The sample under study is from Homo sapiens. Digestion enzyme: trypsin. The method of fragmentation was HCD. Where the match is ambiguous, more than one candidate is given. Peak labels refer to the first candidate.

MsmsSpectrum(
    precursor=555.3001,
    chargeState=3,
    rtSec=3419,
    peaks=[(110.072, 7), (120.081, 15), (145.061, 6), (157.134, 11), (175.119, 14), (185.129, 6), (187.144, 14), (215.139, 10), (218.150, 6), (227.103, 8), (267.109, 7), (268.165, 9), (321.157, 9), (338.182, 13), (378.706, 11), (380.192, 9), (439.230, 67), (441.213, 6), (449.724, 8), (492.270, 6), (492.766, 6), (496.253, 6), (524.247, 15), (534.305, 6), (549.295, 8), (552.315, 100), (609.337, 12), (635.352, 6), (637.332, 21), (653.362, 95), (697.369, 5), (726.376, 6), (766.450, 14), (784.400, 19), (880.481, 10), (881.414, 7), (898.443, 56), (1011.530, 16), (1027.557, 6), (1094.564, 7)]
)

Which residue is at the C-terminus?
R, arginine.

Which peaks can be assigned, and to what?
| m/z | ion |
|---|---|
| 175.119 | y1 |
| 338.182 | y2 |
| 439.230 | y3 |
| 552.315 | y4 |
| 653.362 | y5 |
| 766.450 | y6 |
| 1027.557 | y8 |
| 145.061 | b2 |
| 524.247 | b5 |
| 637.332 | b6 |
| 784.400 | b7 |
| 898.443 | b8 |
| 449.724 | b8^2 |
| 1011.530 | b9 |
| 321.157 | y2-17 |
| 534.305 | y4-18 |
| 635.352 | y5-18 |
| 881.414 | b8-17 |
| 441.213 | b8-17^2 |
| 1094.564 | b10-18 |
| 496.253 | a5 |
| 609.337 | a6 |
| 549.295 | prec-18^3 |
| 187.144 | int. LT-28 |
| 215.139 | int. LT |
| 267.109 | int. EH |
| 380.192 | int. IEH |
| 110.072 | imm H |
| 120.081 | imm F |

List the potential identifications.
SGIEHLFNLTLTYR [firm, 99%]

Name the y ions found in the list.
y1, y2, y3, y4, y5, y6 and y8.